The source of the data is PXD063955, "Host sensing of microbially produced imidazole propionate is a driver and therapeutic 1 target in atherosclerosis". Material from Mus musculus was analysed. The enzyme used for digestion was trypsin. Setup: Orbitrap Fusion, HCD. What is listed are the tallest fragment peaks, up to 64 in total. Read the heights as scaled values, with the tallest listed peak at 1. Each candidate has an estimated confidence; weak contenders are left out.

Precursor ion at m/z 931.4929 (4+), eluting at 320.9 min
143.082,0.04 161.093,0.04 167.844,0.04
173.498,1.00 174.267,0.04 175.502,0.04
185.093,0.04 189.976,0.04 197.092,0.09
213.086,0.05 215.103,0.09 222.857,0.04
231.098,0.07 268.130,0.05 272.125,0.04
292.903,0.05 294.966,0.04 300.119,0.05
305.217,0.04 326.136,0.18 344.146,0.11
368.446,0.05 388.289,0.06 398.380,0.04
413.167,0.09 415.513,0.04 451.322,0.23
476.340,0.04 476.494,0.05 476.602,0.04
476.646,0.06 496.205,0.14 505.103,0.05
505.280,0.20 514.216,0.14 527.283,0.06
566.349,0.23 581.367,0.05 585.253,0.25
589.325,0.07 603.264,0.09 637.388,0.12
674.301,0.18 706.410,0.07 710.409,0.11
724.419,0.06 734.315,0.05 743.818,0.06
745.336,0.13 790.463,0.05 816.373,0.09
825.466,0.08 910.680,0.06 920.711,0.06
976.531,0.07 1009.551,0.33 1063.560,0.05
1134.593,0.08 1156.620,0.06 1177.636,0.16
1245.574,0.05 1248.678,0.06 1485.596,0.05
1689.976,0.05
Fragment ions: 143.08 int(AA) | 185.09 int(PS) | 197.09 b2-H2O | 213.09 int(TE-H2O) | 215.10 b2 | 231.10 int(TE) | 272.13 int(AAE) | 305.22 whole tag | 326.14 b3-H2O | 344.15 b3 | 413.17 b4-H2O | 451.32 y1 | 505.28 y7++ | 514.22 b5-H2O | 566.35 y2 | 585.25 b6-H2O | 589.33 y9++ | 603.26 b6 | 637.39 y3 | 674.30 b7 | 706.41 y4-H2O | 724.42 y4 | 745.34 b8 | 790.46 int(DK(+304.21)IE) | 816.37 b9 | 825.47 y5 | 1009.55 y7 | 1063.56 y8-NH3 | 1177.64 y9 | 1248.68 y10
What it could be:
1) (+42.01)-ATESTAAAAIAAELVSADK(+304.21)IEDAPAPSTSADK(+304.21)	strong, 90%
Modified residues: acetylation on the N-terminus, a TMTpro tag on K19 and a TMTpro tag on K32; Chemical formula: C147[13C]14H266N36[15N]4O59; Precursor error: +0.8 ppm; Bonds covered: 14 of 31; Taxon: Mus musculus; Neutral mass: 3721.942 Da